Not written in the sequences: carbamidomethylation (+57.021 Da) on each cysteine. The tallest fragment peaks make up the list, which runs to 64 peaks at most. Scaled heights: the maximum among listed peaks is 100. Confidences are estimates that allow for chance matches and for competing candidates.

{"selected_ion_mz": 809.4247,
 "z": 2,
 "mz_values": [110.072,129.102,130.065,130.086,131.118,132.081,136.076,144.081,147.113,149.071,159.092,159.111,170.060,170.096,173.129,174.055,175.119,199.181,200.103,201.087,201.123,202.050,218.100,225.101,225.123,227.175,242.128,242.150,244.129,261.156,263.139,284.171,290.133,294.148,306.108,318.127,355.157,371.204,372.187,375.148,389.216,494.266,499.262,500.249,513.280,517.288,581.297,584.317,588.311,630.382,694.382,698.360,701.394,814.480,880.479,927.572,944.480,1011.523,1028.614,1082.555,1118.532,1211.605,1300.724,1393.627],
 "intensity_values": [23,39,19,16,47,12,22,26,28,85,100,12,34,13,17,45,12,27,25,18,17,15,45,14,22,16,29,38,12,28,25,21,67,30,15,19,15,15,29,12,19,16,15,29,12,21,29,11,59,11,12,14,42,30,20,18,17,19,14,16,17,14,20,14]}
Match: WMGNTTLLLAQQNK
Confidence: very high, 99%
Modifications: none
Calculated monoisotopic mass: 1616.8345 Da
Precursor error: +0.2 ppm
Explained intensity: 38%
Bond coverage: 10 of 13
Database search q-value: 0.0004
Measured neutral mass: 1616.835 Da
Stretches of unproven order: W1-M2, N4-T5, A10-Q11
Peak identities: immonium W (159.092) | a2 (290.133) | y5 (588.311) | y6 (701.394) | y1-H2O (129.102) | y7 (814.480) | y3-NH3 (372.187) | y4-NH3 (500.249) | y1 (147.113) | y2 (261.156) | y12 (1300.724) | b2 (318.127) | y3 (389.216) | y8 (927.572) | y1-NH3 (130.086) | y3-H2O (371.204) | y4-H2O (499.262) | y9 (1028.614) | y2-NH3 (244.129) | b3 (375.148)

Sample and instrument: The study's record names Spodoptera frugiperda and Trichoplusia ni. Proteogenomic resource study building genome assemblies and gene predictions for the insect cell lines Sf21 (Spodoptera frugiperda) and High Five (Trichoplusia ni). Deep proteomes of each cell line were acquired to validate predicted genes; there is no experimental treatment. Conditions of this sample: strain: Sf21; material: cells; extract: tryptic peptides, high pH reversed-phase prefractionated; method: MaxQuant Andromeda peak list, HCD FTMS. Proteolysis was carried out with trypsin. Fragments with a clear isotope pattern were recalculated as singly charged ions.